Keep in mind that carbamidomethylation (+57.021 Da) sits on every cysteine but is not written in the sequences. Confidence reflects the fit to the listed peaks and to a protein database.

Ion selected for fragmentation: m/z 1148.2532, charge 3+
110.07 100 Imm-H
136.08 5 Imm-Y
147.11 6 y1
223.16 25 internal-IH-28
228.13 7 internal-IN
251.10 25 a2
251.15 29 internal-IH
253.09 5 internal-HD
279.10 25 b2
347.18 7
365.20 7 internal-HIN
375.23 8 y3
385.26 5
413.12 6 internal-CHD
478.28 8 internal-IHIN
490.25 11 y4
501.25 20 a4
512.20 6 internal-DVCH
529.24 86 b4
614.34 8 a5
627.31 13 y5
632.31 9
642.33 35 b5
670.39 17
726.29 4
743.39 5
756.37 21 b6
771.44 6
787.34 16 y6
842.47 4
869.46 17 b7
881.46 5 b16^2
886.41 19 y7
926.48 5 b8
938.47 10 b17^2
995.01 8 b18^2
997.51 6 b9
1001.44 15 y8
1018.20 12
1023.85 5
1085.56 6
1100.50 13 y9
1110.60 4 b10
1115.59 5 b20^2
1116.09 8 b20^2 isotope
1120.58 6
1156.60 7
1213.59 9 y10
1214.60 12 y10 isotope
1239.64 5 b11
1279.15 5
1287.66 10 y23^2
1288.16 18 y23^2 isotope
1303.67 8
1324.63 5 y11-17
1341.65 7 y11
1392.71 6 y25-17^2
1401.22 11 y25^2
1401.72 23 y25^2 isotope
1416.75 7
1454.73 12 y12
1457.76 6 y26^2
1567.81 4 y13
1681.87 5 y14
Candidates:
* DYIHINIGALELSANHNILQIVDVCHDVEK (confidence 99%)
PTMs: only the fixed ones
Elemental formula: C151H240N42O48S
Calculated monoisotopic mass: 3441.7351 Da
Precursor error: +0.8 ppm
Bond coverage: 22 of 29
From protein: Probable ATP-dependent RNA helicase DDX5 (DDX5, P17844)
Residues: 296-325
Protein's organism: Homo sapiens
Observed mass: 3441.738 Da
Stretches of unproven order: D1-Y2, I3-H4, L12-H16, V28-E29
Probable second peptide in the scan: GAGSYTIMVLFADQATPTSPIR (2+, m/z 1148.59): 385.26 [y3], 670.39 [y6], 771.44 [y7], 842.47 [y8], 1085.56 [y10], 1156.60 [y11], 1303.67 [y12], 1416.75 [y13]

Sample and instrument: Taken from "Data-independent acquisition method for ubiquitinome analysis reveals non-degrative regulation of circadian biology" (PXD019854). Sample origin: Homo sapiens. The peptides come from proteins digested with trypsin. Which instrument and fragmentation? Q Exactive and HCD.